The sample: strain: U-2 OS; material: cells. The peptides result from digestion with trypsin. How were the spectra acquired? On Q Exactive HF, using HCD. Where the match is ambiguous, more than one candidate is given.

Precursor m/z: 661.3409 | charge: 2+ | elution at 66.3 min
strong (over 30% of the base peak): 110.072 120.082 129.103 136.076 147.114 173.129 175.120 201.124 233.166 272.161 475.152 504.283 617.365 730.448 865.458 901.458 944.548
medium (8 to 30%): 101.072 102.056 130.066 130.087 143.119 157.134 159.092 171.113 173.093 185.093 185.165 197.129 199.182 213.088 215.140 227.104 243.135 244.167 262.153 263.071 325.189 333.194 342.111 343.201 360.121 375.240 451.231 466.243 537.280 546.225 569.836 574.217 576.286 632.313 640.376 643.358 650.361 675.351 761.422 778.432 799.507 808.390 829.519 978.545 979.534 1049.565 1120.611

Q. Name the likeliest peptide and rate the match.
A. ETM(ox)DVLLEISR - high

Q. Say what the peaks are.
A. 730.448 y6+, 175.120 y1+, 475.152 b4-H2O+, 617.365 y5+, 504.283 y4+, 944.548 y8+, 102.056 a1+, 375.240 y3+, 262.153 y2+, 829.519 y7+, 574.217 b5-H2O+, 360.121 b3-H2O+, 213.088 b2-H2O+

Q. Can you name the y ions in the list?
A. y1, y2, y3, y4, y5, y6, y7 and y8.

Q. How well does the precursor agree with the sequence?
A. The calculated m/z comes out at 661.3370, for an error of +5.8 ppm.

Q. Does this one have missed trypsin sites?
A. No.